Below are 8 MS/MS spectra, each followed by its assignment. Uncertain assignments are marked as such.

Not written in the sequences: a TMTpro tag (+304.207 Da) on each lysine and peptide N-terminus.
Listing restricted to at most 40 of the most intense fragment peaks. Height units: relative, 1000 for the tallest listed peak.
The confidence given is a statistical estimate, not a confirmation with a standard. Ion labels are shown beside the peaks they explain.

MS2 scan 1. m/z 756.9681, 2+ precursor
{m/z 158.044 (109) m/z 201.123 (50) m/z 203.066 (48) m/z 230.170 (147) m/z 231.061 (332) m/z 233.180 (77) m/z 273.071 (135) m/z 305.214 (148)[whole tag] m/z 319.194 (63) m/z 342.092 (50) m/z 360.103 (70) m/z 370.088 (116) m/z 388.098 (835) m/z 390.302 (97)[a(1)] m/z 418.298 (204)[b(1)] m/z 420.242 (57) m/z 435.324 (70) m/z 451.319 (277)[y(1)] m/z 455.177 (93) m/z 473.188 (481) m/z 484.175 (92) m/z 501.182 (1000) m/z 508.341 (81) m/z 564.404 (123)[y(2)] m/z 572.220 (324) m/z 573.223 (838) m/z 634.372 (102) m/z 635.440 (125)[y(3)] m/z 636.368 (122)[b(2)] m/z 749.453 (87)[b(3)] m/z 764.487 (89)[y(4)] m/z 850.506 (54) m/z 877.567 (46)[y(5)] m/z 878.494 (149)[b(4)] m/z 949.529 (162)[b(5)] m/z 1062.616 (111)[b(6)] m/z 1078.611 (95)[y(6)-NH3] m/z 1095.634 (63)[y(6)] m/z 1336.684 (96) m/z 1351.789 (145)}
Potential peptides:
* IW[Dioxidation]LEALK - 0.85
* something else - 0.15
Calculated mass: 1511.9209 Da
Intensity explained: 26%
Bond coverage: 6 of 6
Residues the ladder does not order: none

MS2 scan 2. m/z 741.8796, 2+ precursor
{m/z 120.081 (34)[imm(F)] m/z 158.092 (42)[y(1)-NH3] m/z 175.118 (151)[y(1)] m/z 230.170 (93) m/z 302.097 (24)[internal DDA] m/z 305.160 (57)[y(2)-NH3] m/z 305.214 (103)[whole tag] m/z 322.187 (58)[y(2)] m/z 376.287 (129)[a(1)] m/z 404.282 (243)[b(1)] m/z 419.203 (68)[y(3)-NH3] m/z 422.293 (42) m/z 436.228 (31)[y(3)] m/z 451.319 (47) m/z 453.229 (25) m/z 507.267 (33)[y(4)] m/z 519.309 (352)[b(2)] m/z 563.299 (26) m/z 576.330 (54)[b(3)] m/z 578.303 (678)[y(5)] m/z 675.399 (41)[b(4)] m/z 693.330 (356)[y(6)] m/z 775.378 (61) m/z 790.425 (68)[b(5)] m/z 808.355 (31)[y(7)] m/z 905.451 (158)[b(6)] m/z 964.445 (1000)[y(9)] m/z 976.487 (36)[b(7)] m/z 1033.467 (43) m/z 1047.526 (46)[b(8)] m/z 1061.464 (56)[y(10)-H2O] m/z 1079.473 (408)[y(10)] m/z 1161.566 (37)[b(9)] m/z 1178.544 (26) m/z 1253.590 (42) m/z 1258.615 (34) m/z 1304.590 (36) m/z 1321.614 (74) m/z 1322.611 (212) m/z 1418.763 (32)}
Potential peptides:
* VN[Deamidated]GVDDAANFR - 0.99
Calculated mass: 1481.7435 Da
Intensity explained: 84%
Bond coverage: 10 of 10
Source protein: Unconventional myosin-Ib (Myo1b, P46735)
Residues the ladder does not order: none

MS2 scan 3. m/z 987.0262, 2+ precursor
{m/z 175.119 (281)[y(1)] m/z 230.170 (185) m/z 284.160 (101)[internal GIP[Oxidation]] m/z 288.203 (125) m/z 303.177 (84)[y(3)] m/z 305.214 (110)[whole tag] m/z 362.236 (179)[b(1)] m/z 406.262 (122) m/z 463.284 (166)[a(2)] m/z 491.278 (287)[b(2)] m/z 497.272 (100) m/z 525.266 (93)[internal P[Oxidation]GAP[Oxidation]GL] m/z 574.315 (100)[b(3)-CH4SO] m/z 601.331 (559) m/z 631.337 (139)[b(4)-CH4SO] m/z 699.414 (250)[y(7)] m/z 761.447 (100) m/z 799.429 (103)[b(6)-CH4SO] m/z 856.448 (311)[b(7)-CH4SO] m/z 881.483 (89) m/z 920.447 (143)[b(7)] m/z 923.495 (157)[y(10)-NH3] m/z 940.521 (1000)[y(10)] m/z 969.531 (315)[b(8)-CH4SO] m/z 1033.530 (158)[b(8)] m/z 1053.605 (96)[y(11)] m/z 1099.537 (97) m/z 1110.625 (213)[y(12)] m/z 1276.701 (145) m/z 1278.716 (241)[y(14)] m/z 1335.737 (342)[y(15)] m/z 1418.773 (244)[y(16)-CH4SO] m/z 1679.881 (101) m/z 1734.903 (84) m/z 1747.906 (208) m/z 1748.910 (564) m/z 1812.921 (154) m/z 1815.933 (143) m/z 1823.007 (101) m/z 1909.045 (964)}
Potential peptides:
* GEM[Oxidation]GPAGIP[Oxidation]GAP[Oxidation]GLIGAR - 0.70
* something else - 0.30

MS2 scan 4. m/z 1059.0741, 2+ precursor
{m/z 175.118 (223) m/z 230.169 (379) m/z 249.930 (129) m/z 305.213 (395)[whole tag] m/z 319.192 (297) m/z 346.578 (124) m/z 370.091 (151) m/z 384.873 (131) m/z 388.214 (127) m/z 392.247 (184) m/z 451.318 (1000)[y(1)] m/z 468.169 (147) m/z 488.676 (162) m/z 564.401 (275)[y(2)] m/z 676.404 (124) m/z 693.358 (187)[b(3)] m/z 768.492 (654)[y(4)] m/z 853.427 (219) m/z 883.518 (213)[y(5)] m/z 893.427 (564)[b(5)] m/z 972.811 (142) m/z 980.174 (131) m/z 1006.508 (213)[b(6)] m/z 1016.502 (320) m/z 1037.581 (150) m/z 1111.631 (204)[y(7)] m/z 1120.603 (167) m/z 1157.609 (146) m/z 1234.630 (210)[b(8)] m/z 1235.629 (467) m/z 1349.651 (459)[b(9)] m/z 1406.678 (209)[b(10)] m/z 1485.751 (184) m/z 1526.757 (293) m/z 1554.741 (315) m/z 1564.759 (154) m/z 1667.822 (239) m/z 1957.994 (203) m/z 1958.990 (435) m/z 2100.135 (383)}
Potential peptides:
* E[Dehydrated]NYAELLDDGFLK - 0.80
* something else - 0.20

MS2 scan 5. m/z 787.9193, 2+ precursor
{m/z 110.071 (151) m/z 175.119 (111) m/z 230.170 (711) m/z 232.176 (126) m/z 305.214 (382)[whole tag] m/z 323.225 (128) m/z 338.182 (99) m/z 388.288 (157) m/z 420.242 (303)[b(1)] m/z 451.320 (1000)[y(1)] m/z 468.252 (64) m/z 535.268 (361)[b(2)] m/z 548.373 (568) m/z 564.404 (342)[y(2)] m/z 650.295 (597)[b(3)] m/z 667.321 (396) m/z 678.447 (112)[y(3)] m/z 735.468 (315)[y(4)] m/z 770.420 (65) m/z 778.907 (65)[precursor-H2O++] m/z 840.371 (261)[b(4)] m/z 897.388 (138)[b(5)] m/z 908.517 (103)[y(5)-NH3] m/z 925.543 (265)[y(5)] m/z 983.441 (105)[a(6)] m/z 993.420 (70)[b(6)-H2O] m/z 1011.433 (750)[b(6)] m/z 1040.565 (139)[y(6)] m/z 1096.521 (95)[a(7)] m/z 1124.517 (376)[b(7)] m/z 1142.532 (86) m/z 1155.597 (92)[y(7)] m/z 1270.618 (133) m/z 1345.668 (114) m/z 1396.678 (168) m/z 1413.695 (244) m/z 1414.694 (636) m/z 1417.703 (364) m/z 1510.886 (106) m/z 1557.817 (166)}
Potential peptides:
* DDDW[Trp->Kynurenin]GNIK - 0.90
Calculated mass: 1573.8233 Da
Intensity explained: 56%
Bond coverage: 7 of 7
Source protein: Ubiquitin carboxyl-terminal hydrolase 14 (Usp14, Q9JMA1)
Residues the ladder does not order: none

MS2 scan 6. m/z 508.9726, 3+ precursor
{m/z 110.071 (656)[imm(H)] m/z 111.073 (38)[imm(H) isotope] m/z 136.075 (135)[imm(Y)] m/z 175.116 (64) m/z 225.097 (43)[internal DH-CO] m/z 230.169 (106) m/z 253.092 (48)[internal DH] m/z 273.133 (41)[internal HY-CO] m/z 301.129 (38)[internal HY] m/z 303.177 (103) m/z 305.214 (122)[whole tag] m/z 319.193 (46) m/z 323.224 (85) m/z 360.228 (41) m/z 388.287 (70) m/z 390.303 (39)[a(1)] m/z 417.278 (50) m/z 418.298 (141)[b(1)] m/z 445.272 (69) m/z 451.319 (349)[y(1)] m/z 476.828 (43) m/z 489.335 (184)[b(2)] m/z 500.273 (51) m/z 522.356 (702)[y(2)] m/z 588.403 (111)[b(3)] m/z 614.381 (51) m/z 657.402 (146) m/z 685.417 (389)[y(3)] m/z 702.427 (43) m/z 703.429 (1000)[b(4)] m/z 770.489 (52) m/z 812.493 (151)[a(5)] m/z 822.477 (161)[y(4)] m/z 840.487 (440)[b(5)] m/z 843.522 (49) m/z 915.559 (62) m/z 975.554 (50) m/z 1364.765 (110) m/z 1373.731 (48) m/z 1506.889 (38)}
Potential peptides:
* IAVDHYAK - 0.99
Calculated mass: 1523.8957 Da
Intensity explained: 78%
Bond coverage: 7 of 7
Source protein: Spectrin alpha chain, non-erythrocytic 1 (Sptan1, P16546)
Termini: one end was not made by the enzyme
Residues the ladder does not order: none

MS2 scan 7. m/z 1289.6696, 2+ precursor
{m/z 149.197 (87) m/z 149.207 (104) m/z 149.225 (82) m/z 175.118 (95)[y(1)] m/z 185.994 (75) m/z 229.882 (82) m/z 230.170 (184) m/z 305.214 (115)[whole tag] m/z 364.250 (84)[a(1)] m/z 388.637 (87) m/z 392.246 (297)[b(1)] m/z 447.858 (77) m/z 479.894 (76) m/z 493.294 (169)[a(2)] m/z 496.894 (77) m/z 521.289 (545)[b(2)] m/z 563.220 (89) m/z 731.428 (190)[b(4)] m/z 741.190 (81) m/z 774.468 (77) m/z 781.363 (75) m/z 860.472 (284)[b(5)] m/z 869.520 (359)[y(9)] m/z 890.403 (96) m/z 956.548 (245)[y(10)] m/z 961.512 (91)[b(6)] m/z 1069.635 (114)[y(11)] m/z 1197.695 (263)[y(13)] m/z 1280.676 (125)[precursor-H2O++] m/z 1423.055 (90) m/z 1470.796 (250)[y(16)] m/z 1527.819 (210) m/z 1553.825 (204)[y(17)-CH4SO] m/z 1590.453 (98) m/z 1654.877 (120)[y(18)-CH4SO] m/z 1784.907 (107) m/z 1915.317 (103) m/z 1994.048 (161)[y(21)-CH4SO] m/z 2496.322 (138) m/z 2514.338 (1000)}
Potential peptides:
* SEPLETM[Oxidation]GSEGALSPGGVASLLR - 0.99
Calculated mass: 2577.3281 Da
Intensity explained: 55%
Bond coverage: 11 of 22
Source protein: Complement C4-B (C4b, P01029)
Termini: one end was not made by the enzyme
Residues the ladder does not order: P3-L4, G8-E10, G11-A12, P15-L22

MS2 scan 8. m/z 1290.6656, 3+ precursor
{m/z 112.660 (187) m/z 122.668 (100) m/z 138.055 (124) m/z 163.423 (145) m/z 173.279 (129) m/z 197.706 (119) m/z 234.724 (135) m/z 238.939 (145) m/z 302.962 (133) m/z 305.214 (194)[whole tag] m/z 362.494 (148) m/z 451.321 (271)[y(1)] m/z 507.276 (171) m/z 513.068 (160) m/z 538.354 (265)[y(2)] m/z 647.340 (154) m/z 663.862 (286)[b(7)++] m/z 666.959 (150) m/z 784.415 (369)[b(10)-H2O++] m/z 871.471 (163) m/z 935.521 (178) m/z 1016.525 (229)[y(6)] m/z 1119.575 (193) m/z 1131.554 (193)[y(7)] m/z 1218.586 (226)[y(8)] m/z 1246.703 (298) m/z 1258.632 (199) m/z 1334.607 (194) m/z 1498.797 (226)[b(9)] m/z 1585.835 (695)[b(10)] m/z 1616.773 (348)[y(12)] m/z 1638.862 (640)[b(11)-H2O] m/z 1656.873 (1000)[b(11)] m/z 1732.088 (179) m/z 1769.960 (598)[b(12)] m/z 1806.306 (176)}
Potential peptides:
* NKDSASDTASAIVPSVTPSVDSDDESFSK with an M+1 precursor - 0.90
Calculated mass: 3867.9683 Da
Intensity explained: 61%
Bond coverage: 11 of 28
Source protein: Rab11 family-interacting protein 1 (Rab11fip1, Q9D620)
Residues the ladder does not order: N1-D7, T8-A9, V13-T17, P18-D21, D24-F27

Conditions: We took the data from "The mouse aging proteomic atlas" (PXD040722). The sample was taken from Mus musculus. Proteolytic enzyme: trypsin. Instrument of acquisition: Orbitrap Fusion Lumos.